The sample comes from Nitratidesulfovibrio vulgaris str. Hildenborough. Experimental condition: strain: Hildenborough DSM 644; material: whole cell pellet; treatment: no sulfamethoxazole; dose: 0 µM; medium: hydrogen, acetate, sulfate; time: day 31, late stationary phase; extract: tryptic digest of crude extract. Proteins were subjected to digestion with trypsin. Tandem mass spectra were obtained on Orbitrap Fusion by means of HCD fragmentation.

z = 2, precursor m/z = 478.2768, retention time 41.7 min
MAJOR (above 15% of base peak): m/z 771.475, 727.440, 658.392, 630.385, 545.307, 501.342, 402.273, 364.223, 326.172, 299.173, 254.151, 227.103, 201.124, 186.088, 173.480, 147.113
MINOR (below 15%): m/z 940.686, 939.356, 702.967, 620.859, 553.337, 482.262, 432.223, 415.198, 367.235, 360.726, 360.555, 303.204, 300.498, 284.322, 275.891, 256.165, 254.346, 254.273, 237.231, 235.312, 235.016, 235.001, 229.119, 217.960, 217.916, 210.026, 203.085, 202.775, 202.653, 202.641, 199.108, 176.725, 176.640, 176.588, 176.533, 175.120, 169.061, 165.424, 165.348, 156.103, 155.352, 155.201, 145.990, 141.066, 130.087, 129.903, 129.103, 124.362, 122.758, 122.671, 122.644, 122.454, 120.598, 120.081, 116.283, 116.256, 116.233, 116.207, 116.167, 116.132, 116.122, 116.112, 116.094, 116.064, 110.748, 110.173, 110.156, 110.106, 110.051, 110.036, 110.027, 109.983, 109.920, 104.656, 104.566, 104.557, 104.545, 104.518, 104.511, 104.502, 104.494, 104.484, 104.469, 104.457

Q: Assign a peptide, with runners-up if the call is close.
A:
1. DIPEVVGVK - 99%

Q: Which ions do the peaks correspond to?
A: 129.103 -> y(1)-H2O | 130.087 -> y(1)-NH3 | 147.113 -> y(1) | 201.124 -> a(2) | 229.119 -> b(2) | 256.165 -> VVG internal | 303.204 -> y(3) | 326.172 -> b(3) | 364.223 -> y(7)(2+) | 402.273 -> y(4) | 482.262 -> PEVVG internal | 501.342 -> y(5) | 630.385 -> y(6) | 727.440 -> y(7)
Likely co-fragmented peptide: ANLLLQER (2+), giving 175.120 -> y(1) | 186.088 -> b(2) | 299.173 -> b(3) | 432.223 -> y(3) | 545.307 -> y(4) | 658.392 -> y(5) | 771.475 -> y(6)